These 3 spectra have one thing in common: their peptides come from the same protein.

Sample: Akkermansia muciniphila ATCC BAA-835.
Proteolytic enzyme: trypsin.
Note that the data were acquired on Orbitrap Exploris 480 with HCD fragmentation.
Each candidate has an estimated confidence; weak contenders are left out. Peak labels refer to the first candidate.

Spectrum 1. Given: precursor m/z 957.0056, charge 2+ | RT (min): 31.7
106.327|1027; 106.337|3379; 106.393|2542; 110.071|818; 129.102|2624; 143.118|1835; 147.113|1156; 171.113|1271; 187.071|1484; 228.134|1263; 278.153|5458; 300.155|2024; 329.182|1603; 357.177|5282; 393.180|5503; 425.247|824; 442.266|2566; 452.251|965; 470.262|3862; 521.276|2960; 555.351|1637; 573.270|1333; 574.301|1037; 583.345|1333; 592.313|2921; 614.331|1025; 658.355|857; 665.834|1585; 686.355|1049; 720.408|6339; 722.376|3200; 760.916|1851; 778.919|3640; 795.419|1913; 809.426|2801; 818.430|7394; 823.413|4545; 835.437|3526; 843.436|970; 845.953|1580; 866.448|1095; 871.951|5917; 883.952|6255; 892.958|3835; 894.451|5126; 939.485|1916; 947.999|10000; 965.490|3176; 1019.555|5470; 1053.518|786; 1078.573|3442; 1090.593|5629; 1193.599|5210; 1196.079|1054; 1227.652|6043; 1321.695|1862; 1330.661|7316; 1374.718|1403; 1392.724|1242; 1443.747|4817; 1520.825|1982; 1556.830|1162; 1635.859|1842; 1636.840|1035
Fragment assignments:
ion	m/z
y1 +K	147.113
y2 +M	278.153
y3 +D	393.180
y4 +K	521.276
y5 +A	592.313
y6 +K	720.408
y7 +D	835.437
y9 +AI	1019.555
y10 +A	1090.593
y11 +H	1227.652
y11 2+	614.331
y12 +C	1330.661
y12 2+	665.834
y13 +L	1443.747
y13 2+	722.376
y14 +I	1556.830
y14 2+	778.919
y15 2+ +E	843.436
y16 2+ +G	871.951
b2 +GI	171.113
b3 +G	228.134
b4 +E	357.177
b5 +I	470.262
b6 +L	583.345
b7 +C	686.355
b8 +H	823.413
b9 +A	894.451
b10 +A	965.490
b11 +I	1078.573
b12 +D	1193.599
b13 +K	1321.695
b14 +A	1392.724
b15 +K	1520.825
b15 2+	760.916
b16 +D	1635.859
b16 2+	818.430
b17 2+ +M	883.952
y1-H2O	129.102
y5-H2O	574.301
b5-H2O	452.251
b14-H2O	1374.718
b16-H2O 2+	809.426
a2	143.118
a4	329.182
a5	442.266
a6	555.351
a8	795.419
p-H2O 2+	947.999
int. GE	187.071
int. IGE	300.155
immonium H	110.071
Best match: GIGEILCHAAIDKAKDMK
Conf.: 0.99
Alternatives: none close

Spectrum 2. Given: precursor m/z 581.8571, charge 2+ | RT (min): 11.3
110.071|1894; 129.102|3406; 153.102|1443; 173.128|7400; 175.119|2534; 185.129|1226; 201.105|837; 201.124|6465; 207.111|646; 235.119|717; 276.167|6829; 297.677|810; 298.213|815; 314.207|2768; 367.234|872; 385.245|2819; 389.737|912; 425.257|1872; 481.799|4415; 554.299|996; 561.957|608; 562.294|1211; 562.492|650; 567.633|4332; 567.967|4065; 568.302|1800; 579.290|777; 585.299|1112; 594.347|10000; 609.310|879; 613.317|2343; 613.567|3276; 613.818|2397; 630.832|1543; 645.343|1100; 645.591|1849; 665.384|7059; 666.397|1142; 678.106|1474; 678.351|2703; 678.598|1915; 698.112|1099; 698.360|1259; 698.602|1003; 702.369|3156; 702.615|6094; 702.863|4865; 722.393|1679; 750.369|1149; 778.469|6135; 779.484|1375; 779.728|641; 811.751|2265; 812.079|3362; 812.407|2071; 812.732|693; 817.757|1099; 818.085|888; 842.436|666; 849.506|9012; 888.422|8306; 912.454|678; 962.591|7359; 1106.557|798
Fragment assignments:
ion	m/z
y1 +R	175.119
y5	594.347
y5 2+	297.677
y6 +A	665.384
y7 +L	778.469
y7 2+	389.737
y8 +A	849.506
y8 2+	425.257
y9 +I	962.591
y9 2+	481.799
b2 +TV	201.124
b3 +I	314.207
b4 +A	385.245
b4-H2O	367.234
a2	173.128
int. IA	185.129
int. PH	235.119
int. IAL	298.213
immonium H	110.071
Best match: TVIALAPHGKR
Conf.: 0.99
Alternatives: none close

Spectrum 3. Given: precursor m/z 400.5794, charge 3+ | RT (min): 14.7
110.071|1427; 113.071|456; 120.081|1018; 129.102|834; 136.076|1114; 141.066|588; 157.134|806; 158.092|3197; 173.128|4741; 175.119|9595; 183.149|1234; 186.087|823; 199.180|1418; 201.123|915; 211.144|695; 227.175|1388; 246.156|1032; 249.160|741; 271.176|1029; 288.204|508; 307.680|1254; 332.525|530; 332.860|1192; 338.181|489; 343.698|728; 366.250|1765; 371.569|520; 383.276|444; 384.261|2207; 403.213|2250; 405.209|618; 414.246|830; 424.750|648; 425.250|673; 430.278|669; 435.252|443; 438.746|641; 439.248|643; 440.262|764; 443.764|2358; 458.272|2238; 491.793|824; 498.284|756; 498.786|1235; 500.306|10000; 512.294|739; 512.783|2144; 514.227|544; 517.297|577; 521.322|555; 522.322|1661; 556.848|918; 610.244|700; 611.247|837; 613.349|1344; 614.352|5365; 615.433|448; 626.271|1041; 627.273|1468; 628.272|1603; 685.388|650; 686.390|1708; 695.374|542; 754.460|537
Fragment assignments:
ion	m/z
y1 +R	175.119
y2 +A	246.156
y7 2+	443.764
y8 2+ +L	500.306
y9 2+ +L	556.848
y9 3+	371.569
b2 +SL	201.123
y1-NH3	158.092
y7-NH3 2+	435.252
y8-NH3 2+	491.793
a2	173.128
Best match: SLLQRVKEAR
Conf.: 0.99
Alternatives: none close

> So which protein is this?
Transcriptional regulator, MarR family with acetyltransferase activity (Amuc_0834, B2UQD2).

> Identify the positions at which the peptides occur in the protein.
TVIALAPHGKR (96-106), SLLQRVKEAR (148-157), GIGEILCHAAIDKAKDMK (254-271).

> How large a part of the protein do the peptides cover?
39 of 318 residues; coverage 12%.